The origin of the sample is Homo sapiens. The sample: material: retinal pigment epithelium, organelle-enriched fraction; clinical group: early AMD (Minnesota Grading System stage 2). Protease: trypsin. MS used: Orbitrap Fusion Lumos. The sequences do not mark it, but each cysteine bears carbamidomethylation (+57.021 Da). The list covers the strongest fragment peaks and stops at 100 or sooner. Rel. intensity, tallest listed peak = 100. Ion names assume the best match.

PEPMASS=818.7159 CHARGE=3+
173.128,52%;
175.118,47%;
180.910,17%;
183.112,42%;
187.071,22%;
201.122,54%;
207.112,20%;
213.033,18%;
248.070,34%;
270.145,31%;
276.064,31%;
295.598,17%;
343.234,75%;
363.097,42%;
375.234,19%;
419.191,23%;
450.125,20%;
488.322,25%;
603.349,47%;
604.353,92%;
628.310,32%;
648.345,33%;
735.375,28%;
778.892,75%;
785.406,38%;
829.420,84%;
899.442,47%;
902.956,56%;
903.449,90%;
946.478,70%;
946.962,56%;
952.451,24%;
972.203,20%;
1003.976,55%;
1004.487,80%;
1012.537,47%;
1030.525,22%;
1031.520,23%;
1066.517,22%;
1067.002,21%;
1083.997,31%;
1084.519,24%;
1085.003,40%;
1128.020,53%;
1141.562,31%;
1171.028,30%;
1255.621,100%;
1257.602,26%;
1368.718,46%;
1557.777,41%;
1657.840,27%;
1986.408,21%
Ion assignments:
- 175.12: y1 +R
- 375.23: y3 +SL
- 488.32: y4 +L
- 648.35: y5 +C
- 785.41: y6 +H
- 899.44: y7 +N
- 1012.54: y8 +L
- 1141.56: y9 +E
- 1255.62: y10 +N
- 628.31: y10^2
- 1368.72: y11 +I
- 735.38: y12^2 +T
- 778.89: y13^2 +S
- 1657.84: y14 +T
- 829.42: y14^2
- 902.96: y15^2 +F
- 946.48: y16^2 +S
- 1003.98: y17^2 +D
- 1084.00: y18^2 +C
- 1171.03: y20^2 +SS
- 201.12: b2 +LS
- 183.11: b2-H2O
- 270.15: b3-H2O
- 173.13: a2
- 248.07: internal SC
- 276.06: internal CD
- 363.10: internal SCD
- 450.13: internal SSCD
- 1004.49: y17^2 isotope
Assignment: LSSCDSFTSTINELNHCLSLR
Certainty: 0.99
Modifications: only the fixed ones | Monoisotopic mass: 2453.1315 Da | Precursor mass error: -2.3 ppm | Explained intensity: 62% | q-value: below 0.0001 | Protein: Bifunctional glutamate/proline--tRNA ligase (EPRS1, P07814) | Precursor neutral mass: 2453.126 Da